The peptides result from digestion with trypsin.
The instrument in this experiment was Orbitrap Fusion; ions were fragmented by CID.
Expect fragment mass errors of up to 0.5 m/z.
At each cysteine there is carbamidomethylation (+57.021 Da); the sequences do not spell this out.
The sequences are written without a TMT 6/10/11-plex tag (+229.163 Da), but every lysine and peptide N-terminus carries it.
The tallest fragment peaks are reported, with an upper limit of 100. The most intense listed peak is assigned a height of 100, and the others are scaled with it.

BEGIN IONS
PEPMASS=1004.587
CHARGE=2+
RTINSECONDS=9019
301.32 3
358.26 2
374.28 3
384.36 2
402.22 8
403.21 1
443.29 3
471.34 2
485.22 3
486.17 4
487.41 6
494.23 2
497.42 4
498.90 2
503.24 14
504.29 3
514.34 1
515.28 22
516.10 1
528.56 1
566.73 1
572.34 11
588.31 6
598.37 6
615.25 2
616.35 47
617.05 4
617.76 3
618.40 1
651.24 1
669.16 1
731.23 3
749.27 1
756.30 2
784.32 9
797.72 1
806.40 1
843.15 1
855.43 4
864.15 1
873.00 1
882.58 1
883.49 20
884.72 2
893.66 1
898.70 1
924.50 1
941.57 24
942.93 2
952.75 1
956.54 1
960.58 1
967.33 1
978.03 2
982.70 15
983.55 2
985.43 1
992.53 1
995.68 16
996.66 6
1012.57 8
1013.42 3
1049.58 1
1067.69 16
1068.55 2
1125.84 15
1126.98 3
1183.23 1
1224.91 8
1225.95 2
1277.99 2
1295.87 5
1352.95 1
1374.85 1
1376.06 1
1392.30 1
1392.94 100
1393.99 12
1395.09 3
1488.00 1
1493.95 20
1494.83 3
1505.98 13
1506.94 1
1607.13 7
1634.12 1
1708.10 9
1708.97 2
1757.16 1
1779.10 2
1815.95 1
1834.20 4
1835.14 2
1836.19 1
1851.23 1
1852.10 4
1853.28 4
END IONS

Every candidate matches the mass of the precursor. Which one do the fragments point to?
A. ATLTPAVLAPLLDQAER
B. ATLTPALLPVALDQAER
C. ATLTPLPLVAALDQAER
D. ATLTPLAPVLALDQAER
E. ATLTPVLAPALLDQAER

Final answer: A, ATLTPAVLAPLLDQAER. Looking at matched b and y ions, we get 25 for A, 18 for B, 17 for C, 16 for D and 19 for E.

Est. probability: 99%
Labelled peaks:
m/z 301.32: b1
m/z 358.26: y3-NH3
m/z 374.28: a2
m/z 402.22: b2
m/z 403.21: b2 13C
m/z 471.34: y8^2
m/z 485.22: y4-H2O
m/z 486.17: y4-NH3
m/z 487.41: a3
m/z 497.42: b3-H2O
m/z 503.24: y4
m/z 504.29: y4 13C
m/z 515.28: b3
m/z 516.10: b3 13C
m/z 588.31: a4
m/z 598.37: b4-H2O
m/z 616.35: b4
m/z 731.23: y6
m/z 784.32: b6
m/z 855.43: a7
m/z 883.49: b7
m/z 941.57: y8
m/z 995.68: precursor-H2O^2
m/z 1012.57: y9
m/z 1013.42: y9 13C
m/z 1067.69: b9
m/z 1068.55: b9 13C
m/z 1125.84: y10
m/z 1126.98: y10 13C
m/z 1224.91: y11
m/z 1225.95: y11 13C
m/z 1295.87: y12
m/z 1392.94: y13
m/z 1393.99: y13 13C
m/z 1493.95: y14
m/z 1494.83: y14 13C
m/z 1505.98: b13
m/z 1506.94: b13 13C
m/z 1607.13: y15
m/z 1708.10: y16
m/z 1708.97: y16 13C
m/z 1834.20: b16
m/z 1835.14: b16 13C